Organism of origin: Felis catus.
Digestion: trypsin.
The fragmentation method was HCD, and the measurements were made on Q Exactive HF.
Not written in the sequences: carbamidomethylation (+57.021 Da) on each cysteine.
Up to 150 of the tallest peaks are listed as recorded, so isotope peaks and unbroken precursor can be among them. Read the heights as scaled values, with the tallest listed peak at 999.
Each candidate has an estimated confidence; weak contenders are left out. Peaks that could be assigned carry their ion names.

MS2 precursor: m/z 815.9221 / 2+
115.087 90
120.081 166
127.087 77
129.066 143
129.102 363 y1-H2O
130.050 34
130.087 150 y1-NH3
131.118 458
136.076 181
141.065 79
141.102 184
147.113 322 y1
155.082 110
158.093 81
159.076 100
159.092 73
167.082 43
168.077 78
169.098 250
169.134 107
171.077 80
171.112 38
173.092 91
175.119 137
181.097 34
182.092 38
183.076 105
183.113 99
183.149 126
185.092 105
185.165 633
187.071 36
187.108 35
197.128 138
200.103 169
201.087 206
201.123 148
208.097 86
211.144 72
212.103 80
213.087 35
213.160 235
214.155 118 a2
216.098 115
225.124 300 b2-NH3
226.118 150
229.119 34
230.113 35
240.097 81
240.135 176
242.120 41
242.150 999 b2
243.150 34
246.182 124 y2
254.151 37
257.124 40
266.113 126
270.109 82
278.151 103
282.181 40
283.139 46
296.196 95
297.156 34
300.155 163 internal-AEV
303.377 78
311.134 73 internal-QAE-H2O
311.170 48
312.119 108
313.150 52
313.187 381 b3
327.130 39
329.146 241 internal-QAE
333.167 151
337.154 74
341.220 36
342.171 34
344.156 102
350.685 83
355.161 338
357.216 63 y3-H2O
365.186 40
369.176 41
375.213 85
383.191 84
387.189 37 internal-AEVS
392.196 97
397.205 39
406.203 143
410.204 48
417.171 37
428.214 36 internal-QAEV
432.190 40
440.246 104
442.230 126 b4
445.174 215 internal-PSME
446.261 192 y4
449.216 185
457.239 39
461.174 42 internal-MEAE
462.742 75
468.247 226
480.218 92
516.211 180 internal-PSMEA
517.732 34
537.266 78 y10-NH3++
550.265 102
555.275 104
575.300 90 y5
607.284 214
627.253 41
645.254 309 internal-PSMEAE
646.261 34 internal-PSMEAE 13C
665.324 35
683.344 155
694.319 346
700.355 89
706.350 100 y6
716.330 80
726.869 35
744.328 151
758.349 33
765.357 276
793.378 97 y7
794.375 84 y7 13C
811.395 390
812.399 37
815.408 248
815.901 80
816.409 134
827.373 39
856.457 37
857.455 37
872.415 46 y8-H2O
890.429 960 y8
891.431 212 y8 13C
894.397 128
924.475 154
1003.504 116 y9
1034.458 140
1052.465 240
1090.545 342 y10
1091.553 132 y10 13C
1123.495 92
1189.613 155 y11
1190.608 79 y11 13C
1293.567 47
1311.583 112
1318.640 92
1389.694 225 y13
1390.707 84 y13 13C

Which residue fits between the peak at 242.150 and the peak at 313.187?
The match is alanine (A): gap 71.037, residue mass 71.037.

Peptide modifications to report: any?
Modifications to report: none.

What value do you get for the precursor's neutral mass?
First m/z − 1.00728, then × 2: 1629.830 Da.

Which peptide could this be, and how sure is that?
{"IQAEVSLPSMEAEVK": "99%"}
Probable co-eluting peptide: VIPAADLSEQISTAGTEASGTGNMK [z=3] - b2 (213.16); y2 (278.15); y3 (392.20); y4 (449.22); y5 (550.27); y6 (607.28); y7 (694.32); y8 (765.36); y9 (894.40); y11 (1052.47); y14 (1311.58)